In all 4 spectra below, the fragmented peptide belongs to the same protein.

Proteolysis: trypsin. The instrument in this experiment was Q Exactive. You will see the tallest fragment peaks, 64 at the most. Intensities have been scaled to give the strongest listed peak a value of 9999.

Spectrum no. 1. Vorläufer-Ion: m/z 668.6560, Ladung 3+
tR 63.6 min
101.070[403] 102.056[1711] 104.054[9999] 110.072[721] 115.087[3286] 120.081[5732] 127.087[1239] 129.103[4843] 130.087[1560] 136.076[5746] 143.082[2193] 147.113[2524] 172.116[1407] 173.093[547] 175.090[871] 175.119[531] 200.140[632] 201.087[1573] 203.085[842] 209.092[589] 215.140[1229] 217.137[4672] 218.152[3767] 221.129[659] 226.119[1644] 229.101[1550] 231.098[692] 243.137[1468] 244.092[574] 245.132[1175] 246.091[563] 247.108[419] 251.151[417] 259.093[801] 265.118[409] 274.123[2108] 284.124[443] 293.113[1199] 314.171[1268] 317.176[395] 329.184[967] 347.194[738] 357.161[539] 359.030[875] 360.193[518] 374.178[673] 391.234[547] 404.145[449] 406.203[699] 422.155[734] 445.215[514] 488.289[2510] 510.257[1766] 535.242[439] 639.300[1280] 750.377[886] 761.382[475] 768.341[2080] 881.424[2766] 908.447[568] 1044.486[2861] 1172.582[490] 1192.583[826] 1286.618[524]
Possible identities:
1. AAMIEAMNKYIEEYEAK, almost certain
Fragment assignments: {"imm(E)": 102.06, "imm(M)": 104.05, "a2": 115.09, "y1-H2O": 129.10, "y1-NH3": 130.09, "imm(Y)": 136.08, "b2": 143.08, "y1": 147.11, "EA-CO internal": 173.09, "AM-CO internal": 175.09, "y2-H2O": 200.14, "EA internal": 201.09, "AM internal": 203.09, "MI-CO internal": 217.14, "y2": 218.15, "EE-CO internal": 231.10, "MI internal": 245.13, "MN internal": 246.09, "EE internal": 259.09, "EY-CO internal": 265.12, "b3": 274.12, "EY internal": 293.11, "IEA internal": 314.17, "y3-H2O": 329.18, "y3": 347.19, "MIE internal": 374.18, "EEY-H2O internal": 404.15, "EEY internal": 422.16, "AMIE internal": 445.22, "y4": 510.26, "YIEE internal": 535.24, "y5": 639.30, "y6": 768.34, "y7": 881.42, "y8": 1044.49, "y9": 1172.58, "y10": 1286.62}

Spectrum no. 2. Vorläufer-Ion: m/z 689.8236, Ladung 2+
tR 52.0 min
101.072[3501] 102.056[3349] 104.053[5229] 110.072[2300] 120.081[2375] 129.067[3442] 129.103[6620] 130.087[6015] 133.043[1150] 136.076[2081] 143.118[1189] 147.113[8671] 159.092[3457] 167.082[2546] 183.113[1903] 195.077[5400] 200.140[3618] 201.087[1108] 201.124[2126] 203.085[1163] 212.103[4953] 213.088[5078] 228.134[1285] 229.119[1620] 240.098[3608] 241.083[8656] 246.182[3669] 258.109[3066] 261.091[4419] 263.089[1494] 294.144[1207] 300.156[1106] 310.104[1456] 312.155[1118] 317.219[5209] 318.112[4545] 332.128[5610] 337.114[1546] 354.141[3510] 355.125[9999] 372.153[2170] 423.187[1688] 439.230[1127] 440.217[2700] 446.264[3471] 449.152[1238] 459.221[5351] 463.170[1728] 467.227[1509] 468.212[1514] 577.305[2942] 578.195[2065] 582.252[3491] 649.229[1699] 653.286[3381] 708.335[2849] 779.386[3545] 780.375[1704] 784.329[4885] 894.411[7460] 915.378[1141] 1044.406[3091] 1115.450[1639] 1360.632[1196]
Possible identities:
1. QENIDAMMEAVK, almost certain
Fragment assignments: {"a1": 101.07, "imm(E)": 102.06, "imm(M)": 104.05, "y1-H2O": 129.10, "y1-NH3": 130.09, "y1": 147.11, "NI-CO internal": 200.14, "EA internal": 201.09, "ID-CO internal": 201.12, "AM internal": 203.09, "NI internal": 228.13, "ID internal": 229.12, "b2-H2O": 240.10, "b2-NH3": 241.08, "y2": 246.18, "b2": 258.11, "ME internal": 261.09, "MM internal": 263.09, "IDA internal": 300.16, "y3": 317.22, "DAM internal": 318.11, "MEA internal": 332.13, "b3-H2O": 354.14, "b3-NH3": 355.13, "b3": 372.15, "y4": 446.26, "DAMM internal": 449.15, "AMME internal": 463.17, "b4-H2O": 467.23, "b4-NH3": 468.21, "y5": 577.31, "b5-H2O": 582.25, "b6-H2O": 653.29, "y7": 779.39, "b7-H2O": 784.33, "y8": 894.41, "b8-H2O": 915.38, "b9-H2O": 1044.41, "b10-H2O": 1115.45}

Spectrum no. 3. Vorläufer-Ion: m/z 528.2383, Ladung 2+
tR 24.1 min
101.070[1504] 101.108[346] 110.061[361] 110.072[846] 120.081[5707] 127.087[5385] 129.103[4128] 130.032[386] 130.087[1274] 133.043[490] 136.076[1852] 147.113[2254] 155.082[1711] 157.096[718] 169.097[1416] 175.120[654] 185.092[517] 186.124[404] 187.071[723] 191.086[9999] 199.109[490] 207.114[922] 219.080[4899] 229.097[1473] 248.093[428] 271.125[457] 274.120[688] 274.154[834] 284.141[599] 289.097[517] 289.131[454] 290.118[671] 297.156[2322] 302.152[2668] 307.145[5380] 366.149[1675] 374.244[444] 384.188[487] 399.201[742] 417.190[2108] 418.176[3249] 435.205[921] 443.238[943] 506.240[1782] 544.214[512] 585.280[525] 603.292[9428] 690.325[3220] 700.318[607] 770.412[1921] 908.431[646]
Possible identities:
1. M[Oxidation]AFSPAQC[Carbamidomethyl]K, almost certain
Fragment assignments: {"imm(Q)": 101.07, "imm(K)": 101.11, "imm(F)": 120.08, "y1-H2O": 129.10, "y1-NH3": 130.09, "imm(C(cam))": 133.04, "y1": 147.11, "b2-CH4SO": 155.08, "SP-CO internal": 157.10, "PA internal": 169.10, "SP internal": 185.09, "a2": 191.09, "b2": 219.08, "QC[Carbamidomethyl] internal": 289.10, "y2-H2O": 289.13, "y2-NH3": 290.12, "PAQ internal": 297.16, "y5^2": 302.15, "y2": 307.15, "b3": 366.15, "SPAQ internal": 384.19, "y3-H2O": 417.19, "y3-NH3": 418.18, "y3": 435.21, "y4": 506.24, "y5": 603.29, "y6": 690.33, "y8": 908.43}

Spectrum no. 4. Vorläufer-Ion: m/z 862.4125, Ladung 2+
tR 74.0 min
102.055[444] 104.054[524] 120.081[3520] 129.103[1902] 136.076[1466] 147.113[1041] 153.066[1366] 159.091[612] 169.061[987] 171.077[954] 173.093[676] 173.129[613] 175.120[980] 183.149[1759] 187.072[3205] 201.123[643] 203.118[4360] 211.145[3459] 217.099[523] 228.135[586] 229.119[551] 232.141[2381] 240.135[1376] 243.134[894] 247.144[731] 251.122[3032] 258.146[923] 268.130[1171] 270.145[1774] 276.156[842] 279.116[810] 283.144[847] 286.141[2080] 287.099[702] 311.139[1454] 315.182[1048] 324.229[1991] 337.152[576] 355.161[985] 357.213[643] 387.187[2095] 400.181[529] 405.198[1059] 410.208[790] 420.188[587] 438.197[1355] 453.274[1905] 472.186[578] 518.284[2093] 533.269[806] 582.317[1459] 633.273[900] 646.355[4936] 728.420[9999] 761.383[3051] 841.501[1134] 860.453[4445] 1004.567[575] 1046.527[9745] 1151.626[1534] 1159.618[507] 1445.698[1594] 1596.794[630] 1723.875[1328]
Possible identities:
1. FMGDNIWVDLTAEGR, almost certain
Fragment assignments: {"imm(E)": 102.06, "imm(M)": 104.05, "imm(F)": 120.08, "imm(W)": 159.09, "y1": 175.12, "y2": 232.14, "a2": 251.12, "b2": 279.12, "GDN internal": 287.10, "GDNI internal": 400.18, "y5": 533.27, "y6": 646.36, "y7": 761.38, "y8": 860.45, "y9": 1046.53, "y10": 1159.62, "y13": 1445.70}
Probably co-isolated: EGVSTVFYIPLIEEK (2+), giving y1 147.11, b2 187.07, y2 276.16, b3 286.14, y3 405.20, y4 518.28, y6 728.42, y7 841.50, y8 1004.57

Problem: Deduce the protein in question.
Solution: Lipoprotein (FUT82_13940, A0A0B7GWM5, Treponema phagedenis).

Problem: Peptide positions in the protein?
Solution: FMGDNIWVDLTAEGR (74-88), AAMIEAMNKYIEEYEAK (89-105), MAFSPAQCK (174-182), QENIDAMMEAVK (190-201).

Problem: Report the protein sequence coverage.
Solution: Residues covered: 53; residues in the protein: 236; coverage: 22%.